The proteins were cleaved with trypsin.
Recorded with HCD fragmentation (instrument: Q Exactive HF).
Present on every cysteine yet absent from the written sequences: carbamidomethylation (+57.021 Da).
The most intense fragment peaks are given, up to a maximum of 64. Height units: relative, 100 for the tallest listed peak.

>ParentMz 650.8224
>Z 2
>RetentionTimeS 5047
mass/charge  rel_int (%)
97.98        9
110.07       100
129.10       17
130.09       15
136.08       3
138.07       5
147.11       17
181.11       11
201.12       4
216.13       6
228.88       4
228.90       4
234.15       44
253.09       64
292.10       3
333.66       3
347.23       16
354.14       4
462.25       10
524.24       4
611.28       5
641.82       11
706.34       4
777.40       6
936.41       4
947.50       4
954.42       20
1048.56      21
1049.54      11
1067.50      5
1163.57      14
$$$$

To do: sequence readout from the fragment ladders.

A precursor at m/z 650.8224 with charge 2+ means a neutral mass of 1299.630 Da.

Starting from water plus a proton (19.018), the y series reads from the C-terminus:
y1 147.11: +128.09 = K
y2 234.15: +87.04 = S
y3 347.23: +113.08 = L/I
y4 462.25: +115.02 = D
y? 777.40: +315.15 = an unresolved gap
y? 947.50: +170.10 = possibly A + V, or G + L/I (order not shown)
y? 1048.56: +101.06 = T
y? 1163.57: +115.01 = D
Last y ion to whole peptide (MH+): 137.07 = H

b ions read from the N-terminal end; the starting point is a proton (1.007):
b2 253.09: +252.08 = possibly D + H (order not shown)
b3 354.14: +101.05 = T
b5 524.24: +170.10 = possibly A + V, or G + L/I (order not shown)
b6 611.28: +87.04 = S
b? 954.42: +343.14 = an unresolved gap
b? 1067.50: +113.08 = L/I
MH+ less water exceeds the last b ion by 215.13, corresponding to possibly K + S (order not shown)

b 611.28 plus y 462.25 differs from the neutral mass plus two protons by 228.11 = possibly D + L/I, or E + V (order not shown)

Together the steps give HDT<170.10>S<228.11>DLSK, with each open stretch written as its mass. I and L are not distinguished.

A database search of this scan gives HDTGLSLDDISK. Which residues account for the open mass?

170.10 Da is GL, whose residues add up to 170.106.
228.11 Da is LD, whose residues add up to 228.111.
Peptide mass: 1299.631 Da (calculated).

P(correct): 0.99
Fragment ions:
147.11 → y1 +K
234.15 → y2 +S
347.23 → y3 +I
462.25 → y4 +D
777.40 → y7 +SLD
947.50 → y9 +GL
1048.56 → y10 +T
1163.57 → y11 +D
253.09 → b2 +HD
354.14 → b3 +T
524.24 → b5 +GL
611.28 → b6 +S
954.42 → b9 +LDD
1067.50 → b10 +I
129.10 → y1-H2O
130.09 → y1-NH3
216.13 → y2-H2O
706.34 → b7-H2O
936.41 → b9-H2O
641.82 → parent-H2O++
201.12 → LS internal
110.07 → imm H